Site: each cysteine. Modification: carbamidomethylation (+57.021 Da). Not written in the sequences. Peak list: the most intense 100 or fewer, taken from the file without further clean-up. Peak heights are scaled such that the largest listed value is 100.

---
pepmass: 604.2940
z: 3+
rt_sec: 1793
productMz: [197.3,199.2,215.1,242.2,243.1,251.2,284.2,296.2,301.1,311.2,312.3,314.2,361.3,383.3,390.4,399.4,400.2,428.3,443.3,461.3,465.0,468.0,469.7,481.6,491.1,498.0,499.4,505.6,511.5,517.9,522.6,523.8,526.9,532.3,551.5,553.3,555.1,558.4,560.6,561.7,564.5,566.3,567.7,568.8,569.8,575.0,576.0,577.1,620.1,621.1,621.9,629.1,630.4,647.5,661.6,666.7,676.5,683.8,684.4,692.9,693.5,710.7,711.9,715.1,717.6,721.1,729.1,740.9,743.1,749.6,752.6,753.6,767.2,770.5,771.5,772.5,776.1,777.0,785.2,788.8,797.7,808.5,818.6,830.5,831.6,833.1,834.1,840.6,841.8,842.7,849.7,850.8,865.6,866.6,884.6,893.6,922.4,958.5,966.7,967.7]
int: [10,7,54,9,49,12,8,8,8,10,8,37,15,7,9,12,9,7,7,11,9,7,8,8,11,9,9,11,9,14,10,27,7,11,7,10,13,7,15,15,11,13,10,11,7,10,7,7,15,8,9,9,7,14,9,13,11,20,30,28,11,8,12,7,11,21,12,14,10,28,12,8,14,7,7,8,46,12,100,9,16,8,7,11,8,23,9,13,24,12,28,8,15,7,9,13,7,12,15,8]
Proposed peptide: unassigned

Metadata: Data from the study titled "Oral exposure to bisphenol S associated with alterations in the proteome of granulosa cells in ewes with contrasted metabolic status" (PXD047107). Source species: Ovis aries. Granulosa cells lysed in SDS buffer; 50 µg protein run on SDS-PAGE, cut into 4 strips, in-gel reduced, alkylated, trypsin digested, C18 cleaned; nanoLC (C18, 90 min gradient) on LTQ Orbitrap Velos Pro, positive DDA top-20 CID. Recorded for this sample: strain: Ile-de-France; material: granulosa cells from preovulatory follicles; fraction: gel band 4. Proteins were subjected to digestion with trypsin. Instrument = LTQ Orbitrap Velos. Fragment tolerance: 0.5 m/z.